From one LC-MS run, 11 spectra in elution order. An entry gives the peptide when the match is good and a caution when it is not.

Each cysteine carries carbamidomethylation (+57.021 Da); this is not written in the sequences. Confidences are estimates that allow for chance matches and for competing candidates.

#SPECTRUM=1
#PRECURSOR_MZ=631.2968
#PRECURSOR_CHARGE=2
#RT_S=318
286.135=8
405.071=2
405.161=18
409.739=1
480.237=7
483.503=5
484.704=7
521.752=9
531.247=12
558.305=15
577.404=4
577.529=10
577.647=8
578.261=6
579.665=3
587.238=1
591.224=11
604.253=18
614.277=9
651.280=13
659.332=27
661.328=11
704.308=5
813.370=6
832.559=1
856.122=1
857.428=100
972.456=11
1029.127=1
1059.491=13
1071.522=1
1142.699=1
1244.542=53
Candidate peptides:
* TTSDPTTPENAK, probability 90%
PTMs: none; Mass error: -3.4 ppm; Intensity explained: 44%; Cleavages seen: 5 of 11; From protein: T-complex protein 1 subunit alpha (PDIGIT_LOCUS1737, A0A9W4XKS5); Precursor neutral mass: 1260.579 Da
Peaks accounted for: b(4)+ at 405.161; y(6)+ at 659.332; b(7)+ at 704.308; y(8)+ at 857.428; y(9)+ at 972.456; y(10)+ at 1059.491

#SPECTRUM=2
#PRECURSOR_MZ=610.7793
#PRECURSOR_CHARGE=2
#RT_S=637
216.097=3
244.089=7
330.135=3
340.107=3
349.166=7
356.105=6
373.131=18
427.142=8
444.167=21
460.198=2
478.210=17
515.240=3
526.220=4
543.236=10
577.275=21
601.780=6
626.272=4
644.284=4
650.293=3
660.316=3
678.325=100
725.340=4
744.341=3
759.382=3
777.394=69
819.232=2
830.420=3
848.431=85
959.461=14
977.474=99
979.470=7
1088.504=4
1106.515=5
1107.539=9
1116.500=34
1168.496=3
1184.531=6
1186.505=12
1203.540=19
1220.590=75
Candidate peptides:
* NEEAVTVEDSK, probability 99%
PTMs: none; Mass error: -10.5 ppm; Intensity explained: 75%; Cleavages seen: 8 of 10; From protein: Uncharacterized protein (PDIGIT_LOCUS5630, A0A9W4UBG9); Precursor neutral mass: 1219.544 Da
Peaks accounted for: a(2)+ at 216.097; b(2)+ at 244.089; y(3)+ at 349.166; b(3)-NH3+ at 356.105; b(3)+ at 373.131; b(4)-NH3+ at 427.142; b(4)+ at 444.167; y(4)-H2O+ at 460.198; y(4)+ at 478.210; a(5)+ at 515.240; b(5)-NH3+ at 526.220; b(5)+ at 543.236; y(5)+ at 577.275; p-H2O++ at 601.780; b(6)-H2O+ at 626.272; b(6)+ at 644.284; y(6)-H2O+ at 660.316; y(6)+ at 678.325; b(7)-H2O+ at 725.340; y(7)-H2O+ at 759.382; y(7)+ at 777.394; y(8)-H2O+ at 830.420; y(8)+ at 848.431; y(9)-H2O+ at 959.461; y(9)+ at 977.474; y(10)-H2O+ at 1088.504; y(10)+ at 1106.515

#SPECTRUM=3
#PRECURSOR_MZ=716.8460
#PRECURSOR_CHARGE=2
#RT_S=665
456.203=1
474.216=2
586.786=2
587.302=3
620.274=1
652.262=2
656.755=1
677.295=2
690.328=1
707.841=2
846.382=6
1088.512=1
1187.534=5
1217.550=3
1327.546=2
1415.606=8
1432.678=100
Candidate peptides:
* SKEELQVEEDAR, probability 90%
PTMs: none; Mass error: -4.7 ppm; Intensity explained: 86%; Cleavages seen: 5 of 11; From protein: Metal-dependent protein hydrolase (PDIGIT_LOCUS11868, A0A9W4XNT5); Precursor neutral mass: 1431.677 Da
Peaks accounted for: b(4)-H2O+ at 456.203; b(4)+ at 474.216; b(5)+ at 587.302; p-H2O++ at 707.841; y(7)+ at 846.382; y(9)+ at 1088.512; b(10)+ at 1187.534; y(10)+ at 1217.550; p+ at 1432.678

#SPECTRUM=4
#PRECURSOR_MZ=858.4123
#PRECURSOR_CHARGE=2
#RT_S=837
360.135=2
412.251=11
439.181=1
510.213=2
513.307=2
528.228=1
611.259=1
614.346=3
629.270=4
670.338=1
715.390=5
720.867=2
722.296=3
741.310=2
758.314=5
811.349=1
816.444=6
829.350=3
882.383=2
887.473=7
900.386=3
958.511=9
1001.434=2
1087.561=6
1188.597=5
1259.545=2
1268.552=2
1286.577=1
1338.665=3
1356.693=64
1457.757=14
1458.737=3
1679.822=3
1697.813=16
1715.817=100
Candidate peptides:
* EETPATEAATTTTPPAK, probability 99%
PTMs: none; Mass error: -9.4 ppm; Intensity explained: 90%; Cleavages seen: 11 of 16; From protein: PH domain-containing protein (PDIGIT_LOCUS1095, A0A9W4U303); Precursor neutral mass: 1714.810 Da
Peaks accounted for: b(3)+ at 360.135; y(4)+ at 412.251; b(4)-H2O+ at 439.181; b(5)-H2O+ at 510.213; y(5)+ at 513.307; b(5)+ at 528.228; b(6)-H2O+ at 611.259; y(6)+ at 614.346; b(6)+ at 629.270; y(14)-NH3++ at 670.338; y(7)+ at 715.390; y(15)-NH3++ at 720.867; b(7)+ at 758.314; b(8)-H2O+ at 811.349; y(8)+ at 816.444; b(8)+ at 829.350; b(9)-H2O+ at 882.383; y(9)+ at 887.473; b(9)+ at 900.386; y(10)+ at 958.511; b(10)+ at 1001.434; y(11)+ at 1087.561; y(12)+ at 1188.597; b(13)-H2O+ at 1286.577; y(14)-H2O+ at 1338.665; y(14)+ at 1356.693; y(15)+ at 1457.757; p+ at 1715.817

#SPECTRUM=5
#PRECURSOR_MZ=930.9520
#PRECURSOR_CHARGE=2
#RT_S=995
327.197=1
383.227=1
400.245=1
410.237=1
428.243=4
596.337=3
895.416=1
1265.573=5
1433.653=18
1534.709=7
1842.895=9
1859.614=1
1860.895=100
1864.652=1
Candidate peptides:
* ALAATPAPTGDGGYNAQGTK, probability 60%
* anything else, probability 40%
Precursor neutral mass: 1859.889 Da
Peaks accounted for: b(4)+ at 327.197; b(5)-H2O+ at 410.237; b(5)+ at 428.243; b(7)+ at 596.337; y(9)+ at 895.416; y(13)+ at 1265.573; y(15)+ at 1433.653; y(16)+ at 1534.709; p+ at 1860.895

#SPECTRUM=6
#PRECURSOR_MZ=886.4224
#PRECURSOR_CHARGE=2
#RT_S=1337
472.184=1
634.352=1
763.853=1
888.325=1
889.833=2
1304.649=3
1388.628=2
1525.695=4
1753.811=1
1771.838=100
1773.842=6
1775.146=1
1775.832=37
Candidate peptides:
* FVHANGDGDEIVEIEK, probability 60%
* anything else, probability 40%
Precursor neutral mass: 1770.830 Da
Peaks accounted for: y(13)+ at 1388.628; y(14)+ at 1525.695

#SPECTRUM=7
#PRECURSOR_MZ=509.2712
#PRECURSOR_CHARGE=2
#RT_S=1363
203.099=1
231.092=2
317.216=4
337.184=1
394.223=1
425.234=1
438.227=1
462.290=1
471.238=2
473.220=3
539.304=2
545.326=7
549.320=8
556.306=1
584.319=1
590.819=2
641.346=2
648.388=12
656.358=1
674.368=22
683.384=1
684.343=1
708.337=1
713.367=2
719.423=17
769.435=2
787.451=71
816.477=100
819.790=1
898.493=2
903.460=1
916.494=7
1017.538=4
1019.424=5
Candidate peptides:
* TELEVELGK, probability 99%
PTMs: none; Mass error: -10.9 ppm; Intensity explained: 42%; Cleavages seen: 5 of 8; From protein: ferroxidase (PDIGIT_LOCUS1225, A0A9W4U349); Precursor neutral mass: 1016.528 Da
Peaks accounted for: a(2)+ at 203.099; y(3)+ at 317.216; b(4)+ at 473.220; y(5)+ at 545.326; y(6)-H2O+ at 656.358; y(6)+ at 674.368; y(7)-H2O+ at 769.435; y(7)+ at 787.451; y(8)+ at 916.494; p+ at 1017.538

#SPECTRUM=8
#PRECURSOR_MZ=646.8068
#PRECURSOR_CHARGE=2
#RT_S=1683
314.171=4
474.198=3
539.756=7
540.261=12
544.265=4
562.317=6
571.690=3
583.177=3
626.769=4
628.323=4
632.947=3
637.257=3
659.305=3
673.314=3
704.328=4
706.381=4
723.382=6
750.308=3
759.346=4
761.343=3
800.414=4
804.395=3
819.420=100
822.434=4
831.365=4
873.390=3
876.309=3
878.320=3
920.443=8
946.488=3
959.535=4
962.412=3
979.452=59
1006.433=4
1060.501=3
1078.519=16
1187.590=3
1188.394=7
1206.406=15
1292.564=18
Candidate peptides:
* DVVCPGFIEEK, probability 90%
PTMs: only the fixed ones; Mass error: -9.9 ppm; Intensity explained: 56%; Cleavages seen: 3 of 10; From protein: Nucleoporin Pom152 (PDIGIT_LOCUS12033, A0A9W4UQE6); Precursor neutral mass: 1291.599 Da
Peaks accounted for: b(3)+ at 314.171; b(4)+ at 474.198; y(9)++ at 539.756; int. PGFIEE at 673.314; y(7)+ at 819.420; y(8)-NH3+ at 962.412; y(8)+ at 979.452; y(9)-H2O+ at 1060.501; y(9)+ at 1078.519

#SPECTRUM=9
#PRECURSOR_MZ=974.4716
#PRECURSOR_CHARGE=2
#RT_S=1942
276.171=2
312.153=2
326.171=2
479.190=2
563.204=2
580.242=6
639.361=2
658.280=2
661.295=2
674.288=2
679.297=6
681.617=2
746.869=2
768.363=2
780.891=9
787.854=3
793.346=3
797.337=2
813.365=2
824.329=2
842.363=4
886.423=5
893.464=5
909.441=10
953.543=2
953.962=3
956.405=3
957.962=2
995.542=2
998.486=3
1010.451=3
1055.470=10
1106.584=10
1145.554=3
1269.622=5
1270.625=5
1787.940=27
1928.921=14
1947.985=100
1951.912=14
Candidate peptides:
* WYETVYNVPSYTAVAGK, probability 90%
PTMs: none; Mass error: -6.6 ppm; Intensity explained: 20%; Cleavages seen: 6 of 16; From protein: Elongation factor 1-gamma (PDIGIT_LOCUS9541, A0A9W4XWR3); Precursor neutral mass: 1946.929 Da
Peaks accounted for: b(3)+ at 479.190; b(4)+ at 580.242; b(5)-H2O+ at 661.295; b(5)+ at 679.297; b(6)+ at 842.363; y(9)+ at 893.464; b(7)+ at 956.405; b(8)+ at 1055.470; y(11)+ at 1106.584; y(12)+ at 1269.622; y(12)+ isotope at 1270.625

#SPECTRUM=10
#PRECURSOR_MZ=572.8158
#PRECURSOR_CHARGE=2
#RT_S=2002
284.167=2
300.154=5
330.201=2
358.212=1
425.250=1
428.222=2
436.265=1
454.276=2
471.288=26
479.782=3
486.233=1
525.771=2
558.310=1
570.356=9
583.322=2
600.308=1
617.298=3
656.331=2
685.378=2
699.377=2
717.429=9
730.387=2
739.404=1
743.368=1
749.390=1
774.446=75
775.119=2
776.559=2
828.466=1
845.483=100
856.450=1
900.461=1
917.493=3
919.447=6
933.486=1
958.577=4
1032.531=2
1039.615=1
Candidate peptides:
* DAIAGFVPNLK, probability 99%
PTMs: none; Mass error: -10.3 ppm; Intensity explained: 82%; Cleavages seen: 6 of 10; From protein: Non-heme halogenase (PDIGIT_LOCUS13718, A0A9W4UPH7); Precursor neutral mass: 1143.617 Da
Peaks accounted for: b(3)+ at 300.154; b(5)+ at 428.222; y(4)+ at 471.288; y(9)++ at 479.782; y(5)+ at 570.356; b(7)-H2O+ at 656.331; y(6)+ at 717.429; y(7)+ at 774.446; y(8)-NH3+ at 828.466; y(8)+ at 845.483; y(9)+ at 958.577

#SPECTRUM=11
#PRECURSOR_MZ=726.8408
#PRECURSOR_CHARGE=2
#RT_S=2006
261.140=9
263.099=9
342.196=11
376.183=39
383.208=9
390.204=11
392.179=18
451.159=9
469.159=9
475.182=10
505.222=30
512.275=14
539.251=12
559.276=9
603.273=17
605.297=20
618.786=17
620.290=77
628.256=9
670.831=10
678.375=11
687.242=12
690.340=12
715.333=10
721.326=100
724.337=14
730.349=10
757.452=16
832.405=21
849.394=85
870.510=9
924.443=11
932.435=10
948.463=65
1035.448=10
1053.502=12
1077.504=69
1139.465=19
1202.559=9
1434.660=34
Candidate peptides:
* DFLEVQTPMMNK, probability 99%
PTMs: none; Mass error: -8.1 ppm; Intensity explained: 59%; Cleavages seen: 6 of 11; From protein: lysine--tRNA ligase (PDIGIT_LOCUS15508, A0A9W4XSU1); Precursor neutral mass: 1451.667 Da
Peaks accounted for: b(2)+ at 263.099; int. LEV at 342.196; b(3)+ at 376.183; b(4)+ at 505.222; y(9)++ at 539.251; y(5)-NH3+ at 603.273; y(5)+ at 620.290; b(6)-NH3+ at 715.333; y(6)+ at 721.326; y(7)+ at 849.394; y(8)+ at 948.463; y(9)+ at 1077.504

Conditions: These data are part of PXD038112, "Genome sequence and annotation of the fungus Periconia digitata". The sample under study is from Periconia digitata. Mycelium ground in liquid nitrogen, sequential Tris/NaCl/urea/guanidine extraction, reduction, alkylation, trypsin digestion, C18 cleanup; nanoUHPLC timsTOF Pro PASEF DDA, Aurora C18 column, 57 min gradient. Enzyme used for proteolysis: trypsin. The peptides were measured on timsTOF Pro.